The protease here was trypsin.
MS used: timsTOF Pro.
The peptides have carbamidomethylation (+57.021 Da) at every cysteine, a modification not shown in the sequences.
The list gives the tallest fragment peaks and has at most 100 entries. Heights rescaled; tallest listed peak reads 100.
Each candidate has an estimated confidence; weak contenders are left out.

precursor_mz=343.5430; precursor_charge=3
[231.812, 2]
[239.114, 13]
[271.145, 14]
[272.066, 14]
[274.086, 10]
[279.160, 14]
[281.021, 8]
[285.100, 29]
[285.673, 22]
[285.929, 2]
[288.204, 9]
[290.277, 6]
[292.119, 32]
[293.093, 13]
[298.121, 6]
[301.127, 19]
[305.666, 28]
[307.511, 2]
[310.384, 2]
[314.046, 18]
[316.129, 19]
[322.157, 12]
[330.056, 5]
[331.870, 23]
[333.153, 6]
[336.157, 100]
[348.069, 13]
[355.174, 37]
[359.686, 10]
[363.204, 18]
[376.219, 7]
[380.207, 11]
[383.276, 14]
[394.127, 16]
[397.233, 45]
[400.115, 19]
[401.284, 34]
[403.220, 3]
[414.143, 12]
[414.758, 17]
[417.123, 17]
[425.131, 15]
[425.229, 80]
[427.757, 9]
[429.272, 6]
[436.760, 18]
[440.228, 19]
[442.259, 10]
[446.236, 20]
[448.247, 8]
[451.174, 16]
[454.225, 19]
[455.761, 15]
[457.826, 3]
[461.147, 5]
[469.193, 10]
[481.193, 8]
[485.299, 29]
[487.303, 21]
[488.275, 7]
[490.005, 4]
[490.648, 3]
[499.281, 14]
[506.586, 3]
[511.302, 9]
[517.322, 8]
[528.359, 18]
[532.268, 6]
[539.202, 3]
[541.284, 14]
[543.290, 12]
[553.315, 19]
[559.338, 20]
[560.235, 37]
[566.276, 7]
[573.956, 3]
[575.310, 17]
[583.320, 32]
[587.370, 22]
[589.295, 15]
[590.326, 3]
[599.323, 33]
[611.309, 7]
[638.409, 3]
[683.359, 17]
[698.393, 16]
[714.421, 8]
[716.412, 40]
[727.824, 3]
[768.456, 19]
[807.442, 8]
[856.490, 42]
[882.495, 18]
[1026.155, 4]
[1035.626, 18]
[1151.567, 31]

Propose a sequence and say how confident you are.
* RREWLLR (99%)

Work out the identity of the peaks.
[(288.204, "y2"), (401.284, "y3"), (587.370, "y4"), (716.412, "y5"), (436.760, "y6++"), (442.259, "b3"), (427.757, "b6++"), (383.276, "y3-H2O"), (285.673, "y4-NH3++"), (698.393, "y5-H2O"), (425.229, "b3-NH3"), (611.309, "b4-NH3"), (305.666, "b4-H2O++")]

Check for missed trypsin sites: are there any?
2 left uncut: after R1 and R2.

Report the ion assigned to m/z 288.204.
m/z 288.204: y2, the last 2 residues (LR), charge 1+.

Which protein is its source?
RAB7A-interacting MON1-CCZ1 complex subunit 1 (Rimoc1, Q8BR90), residues 149 to 155.